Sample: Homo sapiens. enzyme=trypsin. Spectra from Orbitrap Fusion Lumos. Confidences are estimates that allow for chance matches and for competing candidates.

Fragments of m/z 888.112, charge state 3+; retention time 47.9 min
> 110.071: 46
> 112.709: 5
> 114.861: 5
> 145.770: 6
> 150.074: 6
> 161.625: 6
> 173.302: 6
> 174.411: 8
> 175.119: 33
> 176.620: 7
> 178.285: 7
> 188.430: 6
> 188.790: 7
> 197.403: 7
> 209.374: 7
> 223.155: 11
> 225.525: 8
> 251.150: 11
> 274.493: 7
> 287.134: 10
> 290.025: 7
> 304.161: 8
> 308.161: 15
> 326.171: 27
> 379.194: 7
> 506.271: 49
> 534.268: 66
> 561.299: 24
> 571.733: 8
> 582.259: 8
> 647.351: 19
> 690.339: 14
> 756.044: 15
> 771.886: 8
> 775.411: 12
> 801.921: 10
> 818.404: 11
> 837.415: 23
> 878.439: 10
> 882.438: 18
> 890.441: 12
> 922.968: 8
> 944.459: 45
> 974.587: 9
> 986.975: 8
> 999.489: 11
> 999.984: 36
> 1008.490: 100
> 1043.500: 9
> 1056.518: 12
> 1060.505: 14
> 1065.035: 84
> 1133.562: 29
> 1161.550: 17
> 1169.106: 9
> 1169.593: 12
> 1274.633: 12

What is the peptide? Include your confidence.
(-17.03)-QLTAHLQDVNRELTNQQEASVER
ID confidence: almost certain
Lower-ranked matches: n/a

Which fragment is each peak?
110.07 is Imm-H, 175.12 is y(1)+, 223.16 is HL-CO internal, 251.15 is HL internal, 287.13 is y(2)-NH3+, 304.16 is y(2)+, 308.16 is b(3)-H2O+, 326.17 is b(3)+, 379.19 is b(4)-H2O+, 506.27 is a(5)+, 534.27 is b(5)+, 561.30 is y(5)+, 647.35 is b(6)+, 690.34 is y(6)+, 771.89 is y(13)-NH3++, 775.41 is b(7)+, 801.92 is b(14)++, 818.40 is y(7)+, 837.42 is y(14)++, 878.44 is y(15)-NH3++, 882.44 is precursor-NH3+++, 890.44 is b(8)+, 922.97 is b(16)++, 944.46 is y(16)++, 999.49 is y(17)-H2O++, 999.98 is y(17)-NH3++, 1008.49 is y(17)++, 1056.52 is y(18)-NH3++, 1060.51 is y(9)+, 1065.04 is y(18)++, 1133.56 is y(19)++, 1161.55 is y(10)+, 1274.63 is y(11)+